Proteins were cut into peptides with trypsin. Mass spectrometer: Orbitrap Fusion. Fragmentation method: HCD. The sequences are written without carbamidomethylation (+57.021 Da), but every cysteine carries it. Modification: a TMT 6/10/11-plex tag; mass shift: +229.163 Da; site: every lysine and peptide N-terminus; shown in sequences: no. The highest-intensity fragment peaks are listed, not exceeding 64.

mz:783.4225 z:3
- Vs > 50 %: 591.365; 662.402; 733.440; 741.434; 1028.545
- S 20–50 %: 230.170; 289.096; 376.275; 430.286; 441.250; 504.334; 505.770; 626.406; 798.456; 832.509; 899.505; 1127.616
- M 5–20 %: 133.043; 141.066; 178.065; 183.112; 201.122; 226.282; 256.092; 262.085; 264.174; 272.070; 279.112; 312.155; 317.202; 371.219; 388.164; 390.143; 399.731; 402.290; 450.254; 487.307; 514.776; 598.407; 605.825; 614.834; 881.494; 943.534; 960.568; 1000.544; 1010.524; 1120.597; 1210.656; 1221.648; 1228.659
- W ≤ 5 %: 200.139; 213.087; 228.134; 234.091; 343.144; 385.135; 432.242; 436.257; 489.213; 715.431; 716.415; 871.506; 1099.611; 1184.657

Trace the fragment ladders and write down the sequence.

The precursor m/z of 783.4225 at charge 3+ translates to a neutral mass of 2347.246 Da.

y ions, from the C-terminus, starting at water plus a proton (19.018):
y1 376.275: +357.257 = K(+229.16)
y2 504.334: +128.059 = Q
y3 591.365: +87.031 = S
y4 662.402: +71.037 = A
y5 733.440: +71.038 = A
y6 832.509: +99.069 = V
y7 960.568: +128.059 = Q
y8 1120.597: +160.029 = C(+57.02)
y9 1221.648: +101.051 = T
From the last y ion to the whole peptide (MH+): 1126.60 = unidentified residues

b series read N-terminus first; origin at a proton (1.007):
b1 317.202: +316.195 = S with the terminal +229.16
b2 430.286: +113.084 = L/I
b4 626.406: +196.120 = possibly P + V (order not shown)
b5 741.434: +115.028 = D
b6 798.456: +57.022 = G
b7 899.505: +101.049 = T
b8 1028.545: +129.040 = E
b9 1127.616: +99.071 = V
b10 1228.659: +101.043 = T

Sequence with mass gaps: SL{196.120}DGTEVTCQVAASQK. I and L are not distinguished.

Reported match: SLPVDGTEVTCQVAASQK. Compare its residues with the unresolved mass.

196.120 Da is PV, whose residues add up to 196.121.
The whole peptide comes to 2347.246 Da, against 2347.246 measured.

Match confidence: confident, 99%
Annotation:
imm C(cam) 133.043
internal-VT-H2O 183.112
internal-QV-CO 200.139
internal-VT 201.122
internal-QV 228.134
tag ion 230.170
internal-TC-CO 234.091
internal-TC 262.085
internal-CQ 289.096
internal-PVD 312.155
b1 317.202
y1 376.275
internal-CQV 388.164
internal-TCQ 390.143
a2 402.290
b2 430.286
y2-NH3 487.307
internal-VTCQ 489.213
y2 504.334
y3 591.365
b4 626.406
y4 662.402
y5-H2O 715.431
y5-NH3 716.415
y5 733.440
b5 741.434
b6 798.456
y6 832.509
a7 871.506
b7-H2O 881.494
b7 899.505
y7-NH3 943.534
y7 960.568
a8 1000.544
b8 1028.545
y8 1120.597
b9 1127.616
b10-H2O 1210.656
y9 1221.648
b10 1228.659